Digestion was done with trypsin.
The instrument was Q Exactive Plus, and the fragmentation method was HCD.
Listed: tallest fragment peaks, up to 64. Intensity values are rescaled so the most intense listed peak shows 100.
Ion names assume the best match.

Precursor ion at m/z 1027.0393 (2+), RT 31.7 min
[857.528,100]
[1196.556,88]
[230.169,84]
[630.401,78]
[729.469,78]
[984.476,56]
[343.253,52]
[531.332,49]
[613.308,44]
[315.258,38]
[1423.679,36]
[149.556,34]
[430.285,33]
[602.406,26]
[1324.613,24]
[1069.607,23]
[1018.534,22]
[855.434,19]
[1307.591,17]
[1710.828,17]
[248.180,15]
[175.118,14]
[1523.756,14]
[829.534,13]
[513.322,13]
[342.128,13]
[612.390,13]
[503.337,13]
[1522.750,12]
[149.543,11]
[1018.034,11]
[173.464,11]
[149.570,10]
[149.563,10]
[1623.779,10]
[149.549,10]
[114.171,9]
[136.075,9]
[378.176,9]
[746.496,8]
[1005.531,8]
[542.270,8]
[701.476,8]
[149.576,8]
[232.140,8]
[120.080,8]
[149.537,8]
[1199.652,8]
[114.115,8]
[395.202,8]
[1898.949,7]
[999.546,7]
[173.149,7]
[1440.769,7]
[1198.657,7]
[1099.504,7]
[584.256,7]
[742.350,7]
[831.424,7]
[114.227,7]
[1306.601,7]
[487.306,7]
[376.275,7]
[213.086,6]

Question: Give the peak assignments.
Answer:
| m/z | ion |
|---|---|
| 120.080 | Imm-F |
| 136.075 | Imm-Y |
| 175.118 | y(1) |
| 213.086 | internal PD |
| 230.169 | whole tag |
| 232.140 | y(2) |
| 315.258 | a(1) |
| 342.128 | internal PDE |
| 343.253 | b(1) |
| 378.176 | y(3)-NH3 |
| 395.202 | y(3) |
| 430.285 | b(2) |
| 503.337 | a(3) |
| 513.322 | b(3)-H2O |
| 531.332 | b(3) |
| 542.270 | y(4) |
| 584.256 | internal PDELE |
| 602.406 | a(4) |
| 612.390 | b(4)-H2O |
| 613.308 | y(5) |
| 630.401 | b(4) |
| 701.476 | a(5) |
| 729.469 | b(5) |
| 742.350 | y(6) |
| 829.534 | a(6) |
| 855.434 | y(7) |
| 857.528 | b(6) |
| 984.476 | y(8) |
| 1018.034 | prec-H2O++ |
| 1018.534 | prec-NH3++ |
| 1069.607 | b(8) |
| 1099.504 | y(9) |
| 1196.556 | y(10) |
| 1198.657 | b(9) |
| 1199.652 | b(9) M+1 |
| 1306.601 | y(11)-H2O |
| 1307.591 | y(11)-NH3 |
| 1324.613 | y(11) |
| 1423.679 | y(12) |
| 1440.769 | b(11) |
| 1522.750 | y(13) |
| 1523.756 | y(13) M+1 |
| 1710.828 | y(15) |

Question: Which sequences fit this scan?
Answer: [TMT6plex]-LSTVVQPDELEAFYGR - 0.99

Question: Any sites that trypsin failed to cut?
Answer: Missed cleavages: none.

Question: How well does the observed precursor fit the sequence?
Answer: With a calculated m/z of 1027.0438, the error comes to -4.4 ppm.

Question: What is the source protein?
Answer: Uncharacterized protein (CTHT_0048610, G0SB22, Chaetomium thermophilum), residues 90 to 105.

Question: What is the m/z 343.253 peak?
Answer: The peak at m/z 343.253 is assigned to b(1), which represents the first residue (L), charge 1+.